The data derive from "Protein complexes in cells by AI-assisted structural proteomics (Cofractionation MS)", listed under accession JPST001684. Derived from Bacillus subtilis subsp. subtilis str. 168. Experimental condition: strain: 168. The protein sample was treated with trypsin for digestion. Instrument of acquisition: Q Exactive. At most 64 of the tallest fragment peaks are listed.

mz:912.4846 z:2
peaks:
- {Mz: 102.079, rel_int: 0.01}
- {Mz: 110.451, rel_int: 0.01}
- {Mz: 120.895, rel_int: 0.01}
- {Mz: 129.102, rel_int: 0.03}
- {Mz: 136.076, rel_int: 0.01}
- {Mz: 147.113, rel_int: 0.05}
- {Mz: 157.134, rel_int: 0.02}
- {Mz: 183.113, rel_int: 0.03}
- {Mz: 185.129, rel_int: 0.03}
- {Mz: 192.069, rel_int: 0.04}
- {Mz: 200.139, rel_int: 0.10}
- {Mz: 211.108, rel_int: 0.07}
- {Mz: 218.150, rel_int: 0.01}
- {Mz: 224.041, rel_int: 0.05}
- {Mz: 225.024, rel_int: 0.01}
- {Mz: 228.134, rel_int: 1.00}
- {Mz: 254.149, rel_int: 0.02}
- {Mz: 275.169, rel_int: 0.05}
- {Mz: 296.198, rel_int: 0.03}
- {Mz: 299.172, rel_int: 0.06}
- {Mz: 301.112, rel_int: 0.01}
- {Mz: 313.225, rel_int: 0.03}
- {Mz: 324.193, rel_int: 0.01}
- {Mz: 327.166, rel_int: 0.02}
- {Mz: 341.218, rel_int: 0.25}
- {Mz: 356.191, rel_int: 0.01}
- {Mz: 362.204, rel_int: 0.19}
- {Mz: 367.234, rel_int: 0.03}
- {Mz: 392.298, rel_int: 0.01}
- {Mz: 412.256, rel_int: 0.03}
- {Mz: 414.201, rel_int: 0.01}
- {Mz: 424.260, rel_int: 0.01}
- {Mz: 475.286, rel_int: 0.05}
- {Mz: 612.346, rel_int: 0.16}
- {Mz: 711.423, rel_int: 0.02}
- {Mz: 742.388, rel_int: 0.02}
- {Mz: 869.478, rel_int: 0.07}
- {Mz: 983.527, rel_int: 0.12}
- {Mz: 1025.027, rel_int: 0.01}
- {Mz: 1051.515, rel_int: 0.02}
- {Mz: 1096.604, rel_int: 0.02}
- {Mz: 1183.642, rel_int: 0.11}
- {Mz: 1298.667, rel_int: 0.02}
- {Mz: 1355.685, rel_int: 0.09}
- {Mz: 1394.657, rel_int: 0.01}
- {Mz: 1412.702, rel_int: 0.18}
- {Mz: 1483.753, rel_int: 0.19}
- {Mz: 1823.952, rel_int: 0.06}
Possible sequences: {"LNIAGGDSLNGTVHISGAK": "low", "LNLAGGDSLNGTVHISGAK": "low"}
I/L variants: identical fragment masses.
Precursor neutral mass: 1822.955 Da
Identified fragments under the best match:
  147.113 y1
  218.150 y2
  275.169 y3
  362.204 y4
  475.286 y5
  612.346 y6
  711.423 y7
  869.478 y9
  983.527 y10
  1096.604 y11
  1183.642 y12
  1298.667 y13
  1355.685 y14
  1412.702 y15
  1483.753 y16
  228.134 b2
  341.218 b3
  412.256 b4
  129.102 y1-H2O
  211.108 b2-NH3
  324.193 b3-NH3
  200.139 a2
  313.225 a3
  1823.952 precursor
  157.134 int(IA-CO)
  185.129 int(IA)
  299.172 int(NIA)
  301.112 int(AGGD)
  356.191 int(NIAG)